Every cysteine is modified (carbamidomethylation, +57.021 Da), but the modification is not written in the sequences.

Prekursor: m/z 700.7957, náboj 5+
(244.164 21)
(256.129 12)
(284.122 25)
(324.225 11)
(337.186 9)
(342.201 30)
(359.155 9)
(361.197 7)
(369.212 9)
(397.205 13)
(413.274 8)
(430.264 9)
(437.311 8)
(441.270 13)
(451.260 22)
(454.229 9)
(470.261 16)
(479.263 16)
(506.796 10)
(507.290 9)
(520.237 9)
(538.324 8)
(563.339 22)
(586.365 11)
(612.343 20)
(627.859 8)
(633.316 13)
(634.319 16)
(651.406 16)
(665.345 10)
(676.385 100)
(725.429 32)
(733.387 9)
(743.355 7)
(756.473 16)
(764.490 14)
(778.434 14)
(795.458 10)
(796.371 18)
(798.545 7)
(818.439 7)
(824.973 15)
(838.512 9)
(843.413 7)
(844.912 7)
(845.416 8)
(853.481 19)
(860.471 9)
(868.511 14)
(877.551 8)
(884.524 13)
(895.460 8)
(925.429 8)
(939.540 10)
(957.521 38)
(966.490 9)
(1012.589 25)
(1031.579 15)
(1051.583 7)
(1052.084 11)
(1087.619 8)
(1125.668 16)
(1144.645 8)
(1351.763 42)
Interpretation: LLDVPILLTEQYPEGLGPTVPELGAQGIRPVSK
Estimated confidence: very high, 99%
Modified residues: none; Formula: C160H263N39O48; Theoretical neutral mass: 3498.9338 Da; Error: +2.4 ppm; Cleavages seen: 16 of 32; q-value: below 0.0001; From protein: Isochorismatase domain-containing protein 2A (Isoc2a, P85094); Protein's organism: Mus musculus
Fragment annotation: {"GPT internal": 256.129, "PEG internal": 284.122, "PIL internal": 324.225, "b3": 342.201, "TEQ internal": 359.155, "LGPT internal": 369.212, "PEGL internal": 397.205, "a4": 413.274, "y4": 430.264, "PILL internal": 437.311, "b4": 441.270, "y13 3+": 451.260, "PEGLG internal": 454.229, "y10 2+": 506.796, "b5": 538.324, "y11 2+": 563.339, "y5": 586.365, "y12 2+": 627.859, "b6": 651.406, "y13 2+": 676.385, "y7": 756.473, "b7": 764.490, "y16 2+": 824.973, "y17 2+": 853.481, "y8": 884.524, "y10": 1012.589, "y21 2+": 1051.583, "y21 2+ 13C": 1052.084, "y11": 1125.668, "y13": 1351.763}
Probably mixed in: VRDGIAIITTAASDMLSEHSFIPEPK, 4+, precursor 700.36. Ions: y2 244.164, y4 470.261, b6 612.343, b7 725.429, b8 838.512

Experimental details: The sample is from Mus musculus. Conditions of this sample: treatment: proximity labeling with Lamp1 bait. Enzyme used for proteolysis: trypsin. MS/MS on Q Exactive, fragmentation by HCD.